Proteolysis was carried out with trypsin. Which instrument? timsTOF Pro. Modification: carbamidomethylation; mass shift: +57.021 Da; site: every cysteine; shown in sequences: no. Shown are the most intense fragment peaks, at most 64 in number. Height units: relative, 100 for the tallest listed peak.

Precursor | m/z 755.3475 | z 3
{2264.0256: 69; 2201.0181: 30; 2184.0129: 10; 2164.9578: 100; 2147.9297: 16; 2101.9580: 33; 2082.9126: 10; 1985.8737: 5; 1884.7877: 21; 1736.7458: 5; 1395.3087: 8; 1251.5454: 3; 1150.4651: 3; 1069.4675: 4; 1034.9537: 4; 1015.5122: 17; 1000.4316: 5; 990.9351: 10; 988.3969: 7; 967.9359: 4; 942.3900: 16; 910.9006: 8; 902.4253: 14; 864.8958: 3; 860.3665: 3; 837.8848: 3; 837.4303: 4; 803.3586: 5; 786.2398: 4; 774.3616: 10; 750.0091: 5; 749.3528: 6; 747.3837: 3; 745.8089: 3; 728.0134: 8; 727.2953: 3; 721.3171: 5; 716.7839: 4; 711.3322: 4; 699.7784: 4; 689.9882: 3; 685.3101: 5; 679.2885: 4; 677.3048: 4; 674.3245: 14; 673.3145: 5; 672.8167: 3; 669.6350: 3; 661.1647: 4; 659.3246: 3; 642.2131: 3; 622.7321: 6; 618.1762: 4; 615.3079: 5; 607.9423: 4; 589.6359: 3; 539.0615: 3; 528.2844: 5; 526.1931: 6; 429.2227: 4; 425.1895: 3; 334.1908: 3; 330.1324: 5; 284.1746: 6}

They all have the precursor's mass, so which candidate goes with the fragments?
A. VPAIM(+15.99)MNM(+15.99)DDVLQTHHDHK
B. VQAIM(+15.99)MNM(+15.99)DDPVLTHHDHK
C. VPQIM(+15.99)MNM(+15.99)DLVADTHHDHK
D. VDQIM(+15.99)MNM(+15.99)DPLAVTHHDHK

A
A count of matched b and y ions gives 16 for A, 6 for B, 6 for C and 6 for D.

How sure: confident, 98%
Assignments:
2164.96 → y18
2264.03 → precursor
1015.51 → y8
942.39 → y15++
2147.93 → y18-NH3
902.43 → y7
990.94 → b17++
774.36 → y6
284.17 → y2
749.35 → precursor-H2O+++
673.31 → y5
615.31 → y10++
528.28 → b5
1736.75 → y14
803.36 → y13++
330.13 → int(DDV)
1150.47 → b10
672.82 → y11++
659.32 → b6
860.37 → y14-NH3++
864.90 → b15++